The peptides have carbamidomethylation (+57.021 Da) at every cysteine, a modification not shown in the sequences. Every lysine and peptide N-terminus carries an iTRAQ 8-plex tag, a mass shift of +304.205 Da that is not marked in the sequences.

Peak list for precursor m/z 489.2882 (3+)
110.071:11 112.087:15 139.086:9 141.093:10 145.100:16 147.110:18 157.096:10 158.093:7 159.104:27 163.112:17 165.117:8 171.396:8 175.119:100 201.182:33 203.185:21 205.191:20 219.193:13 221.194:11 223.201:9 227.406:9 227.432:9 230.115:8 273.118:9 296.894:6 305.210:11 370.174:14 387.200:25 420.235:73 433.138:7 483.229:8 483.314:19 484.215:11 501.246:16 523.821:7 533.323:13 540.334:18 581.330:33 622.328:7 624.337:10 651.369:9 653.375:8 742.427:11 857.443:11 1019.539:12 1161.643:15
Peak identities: 112.087 = R-NH3 immonium, 158.093 = y(1)-NH3+, 175.119 = y(1)+, 273.118 = y(2)-NH3+, 305.210 = tag ion, 370.174 = y(3)-NH3+, 387.200 = y(3)+, 420.235 = b(1)+, 483.229 = y(4)-H2O+, 483.314 = b(3)++, 484.215 = y(4)-NH3+, 501.246 = y(4)+, 523.821 = y(6)++, 533.323 = b(2)+, 540.334 = b(4)++
Putative peptide: DLKNPDR [almost certain, 98%]
Molecular formula: C49[13C]14H108N18[15N]2O19; Theoretical neutral mass: 1464.8510 Da; Error: -5.6 ppm; Backbone bonds with an ion: 5 of 6; Neutral mass: 1464.843 Da

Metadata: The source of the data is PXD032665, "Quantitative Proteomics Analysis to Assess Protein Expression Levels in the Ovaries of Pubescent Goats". The material is from Capra hircus. Sample conditions: strain: Anhui white goat; material: ovary; itraq mix: prepubertal and pubertal ovaries. Proteins were cut into peptides with trypsin. The instrument was Q Exactive HF.